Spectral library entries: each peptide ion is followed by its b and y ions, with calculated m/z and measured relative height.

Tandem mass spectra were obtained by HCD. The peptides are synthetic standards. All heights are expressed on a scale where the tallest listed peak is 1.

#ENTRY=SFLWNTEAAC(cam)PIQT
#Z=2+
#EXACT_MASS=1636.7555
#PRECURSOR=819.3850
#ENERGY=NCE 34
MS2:
(120.066, 0.239) = y1, (235.108, 1.000) = b2, (248.124, 0.866) = y2, (348.192, 0.478) = b3,
(458.261, 0.746) = y4, (534.271, 0.224) = b4, (618.292, 0.254) = y5, (648.314, 0.090) = b5,
(749.362, 0.090) = b6, (949.441, 0.119) = b8, (1020.479, 0.104) = b9

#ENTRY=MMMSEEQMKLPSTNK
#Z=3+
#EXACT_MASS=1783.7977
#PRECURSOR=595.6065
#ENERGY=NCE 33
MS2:
(147.113, 0.160) = y1, (261.156, 0.180) = y2, (263.088, 0.470) = b2, (273.648, 0.020) = y5^2,
(362.203, 0.110) = y3, (394.129, 0.030) = b3, (449.235, 0.090) = y4, (459.758, 0.020) = y8^2,
(523.787, 0.030) = y9^2, (546.288, 1.000) = y5, (588.308, 0.100) = y10^2, (652.829, 0.110) = y11^2,
(659.372, 0.310) = y6, (696.345, 0.510) = y12^2, (761.866, 0.630) = y13^2, (787.467, 0.220) = y7,
(827.386, 0.240) = y14^2, (867.305, 0.020) = b7, (918.508, 0.210) = y8, (1046.566, 0.090) = y9,
(1175.609, 0.070) = y10, (1304.651, 0.030) = y11, (1391.683, 0.040) = y12

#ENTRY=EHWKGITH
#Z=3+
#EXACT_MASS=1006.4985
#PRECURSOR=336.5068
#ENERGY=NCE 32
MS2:
(156.077, 1.000) = y1, (257.124, 0.550) = y2, (267.109, 0.180) = b2, (370.208, 0.050) = y3,
(427.230, 0.240) = y4, (439.735, 0.020) = y7^2, (453.188, 0.040) = b3, (555.325, 0.080) = y5

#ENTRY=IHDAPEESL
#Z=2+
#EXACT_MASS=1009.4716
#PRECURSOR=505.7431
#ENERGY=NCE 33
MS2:
(110.071, 0.180) = immonium H, (132.102, 0.790) = y1, (219.134, 0.950) = y2, (251.150, 0.470) = b2,
(267.637, 0.060) = b5^2, (332.158, 0.050) = b6^2, (366.177, 0.540) = b3, (396.680, 0.030) = b7^2,
(437.214, 1.000) = b4, (440.196, 0.060) = b8^2, (534.267, 0.110) = b5, (574.272, 0.040) = y5,
(645.309, 0.050) = y6, (663.310, 0.520) = b6, (792.352, 0.470) = b7, (879.384, 0.190) = b8

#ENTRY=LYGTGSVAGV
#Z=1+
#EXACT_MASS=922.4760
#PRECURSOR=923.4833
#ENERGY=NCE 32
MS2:
(118.086, 0.113) = y1, (175.108, 0.258) = y2, (246.145, 0.791) = y3, (277.155, 1.000) = b2,
(334.176, 0.516) = b3, (345.213, 0.242) = y4, (435.224, 0.323) = b4, (489.267, 0.532) = y6,
(492.245, 0.484) = b5, (579.277, 0.436) = b6, (590.314, 0.274) = y7, (647.336, 0.564) = y8,
(678.346, 0.403) = b7, (749.383, 0.403) = b8, (806.404, 0.145) = b9, (810.399, 0.161) = y9